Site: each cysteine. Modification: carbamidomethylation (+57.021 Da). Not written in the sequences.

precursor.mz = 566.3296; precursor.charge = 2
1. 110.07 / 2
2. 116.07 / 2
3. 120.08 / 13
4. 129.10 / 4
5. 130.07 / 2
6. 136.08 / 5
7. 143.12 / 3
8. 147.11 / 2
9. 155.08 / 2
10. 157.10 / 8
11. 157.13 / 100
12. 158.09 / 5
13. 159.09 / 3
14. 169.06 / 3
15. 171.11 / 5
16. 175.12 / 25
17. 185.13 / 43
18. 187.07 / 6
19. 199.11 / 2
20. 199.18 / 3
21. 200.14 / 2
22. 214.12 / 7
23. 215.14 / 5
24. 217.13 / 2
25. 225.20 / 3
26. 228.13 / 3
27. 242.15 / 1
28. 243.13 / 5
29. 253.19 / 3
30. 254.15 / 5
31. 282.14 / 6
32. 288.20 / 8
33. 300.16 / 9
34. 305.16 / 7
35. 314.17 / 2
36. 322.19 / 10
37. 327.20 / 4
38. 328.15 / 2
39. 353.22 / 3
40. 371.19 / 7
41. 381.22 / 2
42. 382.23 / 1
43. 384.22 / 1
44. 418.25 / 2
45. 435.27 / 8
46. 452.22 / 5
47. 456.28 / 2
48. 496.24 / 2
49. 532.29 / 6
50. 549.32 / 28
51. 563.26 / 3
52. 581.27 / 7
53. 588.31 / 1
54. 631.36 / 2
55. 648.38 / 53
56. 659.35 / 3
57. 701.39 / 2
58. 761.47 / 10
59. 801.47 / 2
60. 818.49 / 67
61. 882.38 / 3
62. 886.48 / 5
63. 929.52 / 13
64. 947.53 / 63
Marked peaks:
120.08  Imm-F
143.12  GI-CO internal
157.13  a2+
158.09  y1-NH3+
169.06  EG-H2O internal
171.11  GI internal
175.12  y1+
185.13  b2+
187.07  EG internal
200.14  NL-CO internal
214.12  VN internal
215.14  LE-CO internal
228.13  NL internal
243.13  LE internal
300.16  LEG internal
305.16  y2-NH3+
314.17  b3+
322.19  y2+
327.20  IVN internal
371.19  b4+
384.22  GIVN internal
418.25  y3-NH3+
435.27  y3+
532.29  y4-NH3+
549.32  y4+
631.36  y5-NH3+
648.38  y5+
761.47  y6+
801.47  y7-NH3+
818.49  y7+
929.52  y8-H2O+
947.53  y8+
First choice: ALEGIVNLFR
Confidence: 0.99
Molecular formula: C52H86N14O14 | Calculated mass: 1130.6448 Da | Error: -0.1 ppm | Backbone bonds with an ion: 8 of 9 | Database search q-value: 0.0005

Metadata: Species in the dataset: Spodoptera frugiperda and Trichoplusia ni. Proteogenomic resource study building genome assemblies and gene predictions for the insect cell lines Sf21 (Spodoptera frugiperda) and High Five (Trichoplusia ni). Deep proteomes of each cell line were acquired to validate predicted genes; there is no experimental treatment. enzyme=trypsin. Fragments with a clear isotope pattern were recalculated as singly charged ions.